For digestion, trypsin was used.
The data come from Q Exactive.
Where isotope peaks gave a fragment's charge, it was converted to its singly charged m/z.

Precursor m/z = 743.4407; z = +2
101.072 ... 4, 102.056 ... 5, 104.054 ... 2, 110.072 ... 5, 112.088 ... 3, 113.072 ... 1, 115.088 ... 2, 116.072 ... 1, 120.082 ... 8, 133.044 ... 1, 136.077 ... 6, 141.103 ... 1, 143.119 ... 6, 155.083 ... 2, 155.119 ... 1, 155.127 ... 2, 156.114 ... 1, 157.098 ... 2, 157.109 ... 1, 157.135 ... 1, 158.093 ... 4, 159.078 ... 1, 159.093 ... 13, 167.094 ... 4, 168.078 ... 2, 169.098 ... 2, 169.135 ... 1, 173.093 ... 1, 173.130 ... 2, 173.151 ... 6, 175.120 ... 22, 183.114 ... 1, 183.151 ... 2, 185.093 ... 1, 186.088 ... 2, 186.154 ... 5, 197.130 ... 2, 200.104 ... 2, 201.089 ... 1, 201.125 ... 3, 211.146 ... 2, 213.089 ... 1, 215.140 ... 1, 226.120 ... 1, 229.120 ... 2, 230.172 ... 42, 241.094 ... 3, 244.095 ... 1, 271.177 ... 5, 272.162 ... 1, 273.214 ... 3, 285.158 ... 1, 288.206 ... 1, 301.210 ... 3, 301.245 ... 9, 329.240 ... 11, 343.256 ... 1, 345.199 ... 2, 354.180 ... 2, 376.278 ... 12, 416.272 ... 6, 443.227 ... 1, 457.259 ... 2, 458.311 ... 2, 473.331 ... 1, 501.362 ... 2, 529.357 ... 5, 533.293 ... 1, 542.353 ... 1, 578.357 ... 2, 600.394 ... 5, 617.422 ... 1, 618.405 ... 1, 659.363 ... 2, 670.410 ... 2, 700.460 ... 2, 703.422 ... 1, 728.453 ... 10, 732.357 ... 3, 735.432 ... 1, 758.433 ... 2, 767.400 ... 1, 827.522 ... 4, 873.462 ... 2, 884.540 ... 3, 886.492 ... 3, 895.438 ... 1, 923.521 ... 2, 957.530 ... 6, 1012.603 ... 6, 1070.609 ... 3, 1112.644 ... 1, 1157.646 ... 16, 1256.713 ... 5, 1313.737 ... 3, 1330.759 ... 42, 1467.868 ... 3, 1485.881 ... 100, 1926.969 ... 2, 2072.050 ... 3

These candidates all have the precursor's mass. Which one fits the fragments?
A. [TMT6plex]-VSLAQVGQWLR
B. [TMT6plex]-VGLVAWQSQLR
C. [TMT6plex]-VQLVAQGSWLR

A

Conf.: very high, 99%
Labelled peaks:
175.120,y1
288.206,y2
659.363,y5
758.433,y6
886.492,y7
957.530,y8
1070.609,y9
1157.646,y10
329.240,b1
416.272,b2
529.357,b3
600.394,b4
728.453,b5
827.522,b6
884.540,b7
1012.603,b8
157.109,y1-H2O
158.093,y1-NH3
271.177,y2-NH3
457.259,y3-NH3
301.245,a1
501.362,a3
700.460,a5
1485.881,parent
272.162,int. SLA
285.158,int. QVG
101.072,Imm-Q
112.088,Imm-R-NH3
159.093,Imm-W
230.172,whole tag